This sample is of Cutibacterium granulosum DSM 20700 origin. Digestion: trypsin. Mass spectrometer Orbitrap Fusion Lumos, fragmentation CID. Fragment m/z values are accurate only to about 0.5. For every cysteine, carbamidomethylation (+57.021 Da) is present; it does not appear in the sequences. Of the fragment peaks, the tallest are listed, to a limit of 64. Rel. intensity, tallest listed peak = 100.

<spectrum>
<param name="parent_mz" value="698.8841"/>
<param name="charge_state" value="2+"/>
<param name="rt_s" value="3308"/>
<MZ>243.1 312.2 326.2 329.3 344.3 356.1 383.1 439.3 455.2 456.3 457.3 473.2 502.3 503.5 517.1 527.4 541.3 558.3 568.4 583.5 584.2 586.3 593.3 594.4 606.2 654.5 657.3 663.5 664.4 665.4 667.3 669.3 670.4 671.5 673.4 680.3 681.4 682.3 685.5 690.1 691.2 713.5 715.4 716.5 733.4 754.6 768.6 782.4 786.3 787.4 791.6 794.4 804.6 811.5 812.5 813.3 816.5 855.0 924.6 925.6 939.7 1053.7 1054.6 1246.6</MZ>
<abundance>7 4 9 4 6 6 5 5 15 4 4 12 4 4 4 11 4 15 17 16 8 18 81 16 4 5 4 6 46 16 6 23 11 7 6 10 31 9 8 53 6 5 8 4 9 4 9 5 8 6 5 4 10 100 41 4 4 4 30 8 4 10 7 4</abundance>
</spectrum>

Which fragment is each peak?
- y2, 312.2
- y3, 383.1
- y5, 593.3
- y6, 664.4
- y7, 811.5
- y8, 924.6
- y9, 1053.7
- y9++, 527.4
- b3, 344.3
- b4, 473.2
- b5, 586.3
- b6, 733.4
- y7-NH3, 794.4
- b3-H2O, 326.2
- b4-H2O, 455.2
- b5-H2O, 568.4
- b6-H2O, 715.4
- b7-H2O, 786.3
- a5, 558.3
- precursor-H2O++, 690.1
- b4-H2O isotope, 456.3
- y5 isotope, 594.4
- y6 isotope, 665.4
- b6-H2O isotope, 716.5
- y7 isotope, 812.5
- y8 isotope, 925.6
- y9 isotope, 1054.6

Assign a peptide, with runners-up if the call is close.
ETLEIFAPLAHR
Estimated confidence: 0.99

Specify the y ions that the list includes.
y2, y3, y5, y6, y7, y8 and y9.